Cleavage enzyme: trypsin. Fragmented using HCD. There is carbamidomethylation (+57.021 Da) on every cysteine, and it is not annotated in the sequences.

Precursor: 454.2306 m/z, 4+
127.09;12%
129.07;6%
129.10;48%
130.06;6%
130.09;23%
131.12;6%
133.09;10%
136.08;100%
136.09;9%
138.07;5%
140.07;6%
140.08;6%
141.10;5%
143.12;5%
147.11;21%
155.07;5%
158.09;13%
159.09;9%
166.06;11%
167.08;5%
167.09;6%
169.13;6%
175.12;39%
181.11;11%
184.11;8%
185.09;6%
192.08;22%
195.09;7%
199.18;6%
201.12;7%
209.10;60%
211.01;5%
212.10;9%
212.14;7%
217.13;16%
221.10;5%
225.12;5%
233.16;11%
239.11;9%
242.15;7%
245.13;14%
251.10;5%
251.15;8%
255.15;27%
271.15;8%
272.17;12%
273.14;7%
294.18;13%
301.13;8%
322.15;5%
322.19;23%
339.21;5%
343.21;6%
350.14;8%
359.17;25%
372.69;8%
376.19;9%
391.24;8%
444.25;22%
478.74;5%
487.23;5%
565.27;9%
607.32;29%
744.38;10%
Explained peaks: 136.08 = imm(Y), 158.09 = y1-NH3, 175.12 = y1, 181.11 = a2, 209.10 = b2, 221.10 = internal TH-H2O, 239.11 = internal TH, 242.15 = internal LQ, 251.15 = internal HL, 255.15 = y2-NH3, 272.17 = y2, 273.14 = internal HY-CO, 301.13 = internal HY, 322.19 = b3, 343.21 = y3, 372.69 = y6 2+, 444.25 = y4, 478.74 = y8-NH3 2+, 565.27 = b5, 607.32 = y5, 744.38 = y6
Suggested sequence: AHLQDYIQTHYTAPR (prob. 99%)
Elemental formula: C81H120N24O24; Monoisotopic mass: 1812.8907 Da; Intensity explained: 50%; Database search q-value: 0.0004; Measured neutral mass: 1812.893 Da; Residues whose order the peaks leave open: A1-H2, Q4-D5, Y6-T9